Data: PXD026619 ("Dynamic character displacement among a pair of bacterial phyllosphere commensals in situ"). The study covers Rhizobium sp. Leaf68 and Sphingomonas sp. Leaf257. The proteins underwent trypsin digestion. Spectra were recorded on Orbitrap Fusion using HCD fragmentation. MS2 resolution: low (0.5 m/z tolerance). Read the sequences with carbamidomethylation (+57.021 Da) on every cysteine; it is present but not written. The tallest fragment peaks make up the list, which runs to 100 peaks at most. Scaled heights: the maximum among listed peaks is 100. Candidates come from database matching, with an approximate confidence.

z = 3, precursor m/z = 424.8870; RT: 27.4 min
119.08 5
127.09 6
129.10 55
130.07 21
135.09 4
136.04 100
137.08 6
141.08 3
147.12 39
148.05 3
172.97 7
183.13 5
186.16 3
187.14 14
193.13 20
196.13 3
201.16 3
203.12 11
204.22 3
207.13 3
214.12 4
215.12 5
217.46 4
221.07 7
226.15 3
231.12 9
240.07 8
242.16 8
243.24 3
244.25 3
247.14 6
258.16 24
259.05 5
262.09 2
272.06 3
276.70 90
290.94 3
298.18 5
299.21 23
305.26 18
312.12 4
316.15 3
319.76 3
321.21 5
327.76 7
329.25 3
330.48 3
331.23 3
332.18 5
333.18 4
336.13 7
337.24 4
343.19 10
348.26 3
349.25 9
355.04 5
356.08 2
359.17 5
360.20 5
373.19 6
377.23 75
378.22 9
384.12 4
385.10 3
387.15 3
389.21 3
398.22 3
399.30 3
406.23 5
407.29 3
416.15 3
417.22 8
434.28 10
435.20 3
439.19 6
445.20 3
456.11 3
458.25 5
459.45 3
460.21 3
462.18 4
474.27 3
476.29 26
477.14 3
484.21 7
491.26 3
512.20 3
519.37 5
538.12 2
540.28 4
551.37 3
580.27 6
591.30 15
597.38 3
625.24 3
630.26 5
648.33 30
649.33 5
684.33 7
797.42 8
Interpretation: LKGYYGDVTEK - confident
Modifications: none
Elemental formula: C58H89N13O19
Calculated mass: 1271.6398 Da
Precursor error: -0.5 ppm
Bond coverage: 7 of 10
Order not shown by the fragments: L1-K2, T9-E10
Ions assigned: 129.10 (y1-H2O), 136.04 (imm(Y)), 147.12 (y1), 242.16 (b2), 258.16 (y2-H2O), 299.21 (b3), 377.23 (y3), 378.22 (y3+i), 434.28 (a4), 476.29 (y4), 477.14 (y4+i), 591.30 (y5), 648.33 (y6), 649.33 (y6+i), 797.42 (b7)